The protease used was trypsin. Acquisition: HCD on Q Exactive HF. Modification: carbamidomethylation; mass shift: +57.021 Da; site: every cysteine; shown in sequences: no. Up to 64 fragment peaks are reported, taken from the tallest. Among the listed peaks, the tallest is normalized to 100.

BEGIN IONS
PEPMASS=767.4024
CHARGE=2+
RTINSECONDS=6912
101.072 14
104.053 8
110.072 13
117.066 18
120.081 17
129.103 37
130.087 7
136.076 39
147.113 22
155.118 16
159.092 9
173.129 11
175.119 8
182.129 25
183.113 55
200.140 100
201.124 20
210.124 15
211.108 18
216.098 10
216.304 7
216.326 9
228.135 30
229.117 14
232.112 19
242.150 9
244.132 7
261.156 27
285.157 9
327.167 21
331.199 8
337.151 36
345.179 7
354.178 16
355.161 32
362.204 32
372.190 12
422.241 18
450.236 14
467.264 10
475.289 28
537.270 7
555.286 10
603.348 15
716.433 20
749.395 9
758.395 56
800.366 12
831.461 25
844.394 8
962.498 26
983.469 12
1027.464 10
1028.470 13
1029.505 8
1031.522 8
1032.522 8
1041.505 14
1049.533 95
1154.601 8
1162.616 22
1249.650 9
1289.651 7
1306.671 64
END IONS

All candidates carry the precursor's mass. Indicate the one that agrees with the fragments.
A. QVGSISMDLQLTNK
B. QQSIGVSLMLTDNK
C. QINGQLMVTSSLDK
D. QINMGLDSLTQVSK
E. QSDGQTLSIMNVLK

Best fit: A

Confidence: 0.99
Marked peaks:
  101.072 a1
  104.053 immonium M
  129.103 y1-18
  130.087 y1-17
  147.113 y1
  173.129 internal SI-28
  183.113 internal SI-18
  200.140 a2
  201.124 internal SI
  210.124 b2-18
  211.108 b2-17
  216.098 internal TN
  228.135 b2
  229.117 internal DL
  242.150 internal LQ
  244.132 y2-17
  261.156 y2
  285.157 b3
  345.179 y3-17
  354.178 b4-18
  355.161 b4-17
  362.204 y3
  372.190 b4
  467.264 b5-18
  475.289 y4
  603.348 y5
  716.433 y6
  758.395 parent-18(2+)
  800.366 b8-18
  831.461 y7
  962.498 y8
  1031.522 y9-18
  1032.522 y9-18+i
  1041.505 b10-18
  1049.533 y9
  1154.601 b11-18
  1162.616 y10
  1249.650 y11
  1289.651 y12-17
  1306.671 y12